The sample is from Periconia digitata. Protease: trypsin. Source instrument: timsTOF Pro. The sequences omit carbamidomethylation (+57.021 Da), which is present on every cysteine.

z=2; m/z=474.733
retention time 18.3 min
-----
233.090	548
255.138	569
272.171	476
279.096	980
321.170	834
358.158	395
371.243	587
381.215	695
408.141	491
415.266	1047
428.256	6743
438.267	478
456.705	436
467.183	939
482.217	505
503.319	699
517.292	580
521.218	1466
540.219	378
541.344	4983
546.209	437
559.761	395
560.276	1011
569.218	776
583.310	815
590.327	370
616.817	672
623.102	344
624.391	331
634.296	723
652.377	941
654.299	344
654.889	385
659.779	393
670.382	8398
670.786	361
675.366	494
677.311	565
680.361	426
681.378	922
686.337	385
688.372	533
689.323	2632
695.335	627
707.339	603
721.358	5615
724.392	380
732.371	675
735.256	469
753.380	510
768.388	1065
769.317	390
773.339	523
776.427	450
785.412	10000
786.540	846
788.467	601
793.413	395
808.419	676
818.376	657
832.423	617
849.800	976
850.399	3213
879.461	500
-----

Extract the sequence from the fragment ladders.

Precursor record: m/z 474.733 | charge 2+ | neutral mass 947.451 Da.

y ladder from the C-terminus, baseline water + proton = 19.018:
y2 272.171: +253.153 = possibly P + R (order not shown)
y3 371.243: +99.072 = V
y4 428.256: +57.013 = G
y5 541.344: +113.088 = L/I
y6 670.382: +129.038 = E
y7 785.412: +115.030 = D
Whole peptide (MH+) minus the last y ion: 163.05 = Y

The b ladder begins at 1.007 (a proton) and is read from the N-terminus:
b2 279.096: +278.089 = possibly D + Y, or M + M(+15.99) (order not shown)
b3 408.141: +129.045 = E
b4 521.218: +113.077 = L/I
b ion 677.311: +156.093 = possibly R, or G + V (order not shown)
From the last b ion to the whole peptide (MH+, less water): 253.14 = possibly P + R (order not shown)

That gives YDELGV<gap 253.153>; these steps do not settle the rest. L stands for leucine or isoleucine, which have the same mass.

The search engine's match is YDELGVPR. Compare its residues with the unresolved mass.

Gap 253.153 -> PR (253.154)
Its calculated mass is 947.471 Da, and the precursor gives 947.451.

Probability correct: 90%
Annotated peaks: [(272.171, "y2"), (279.096, "b2"), (358.158, "int(DEL)"), (371.243, "y3"), (408.141, "b3"), (428.256, "y4"), (521.218, "b4"), (541.344, "y5"), (652.377, "y6-18"), (670.382, "y6"), (677.311, "b6"), (768.388, "y7-17"), (785.412, "y7")]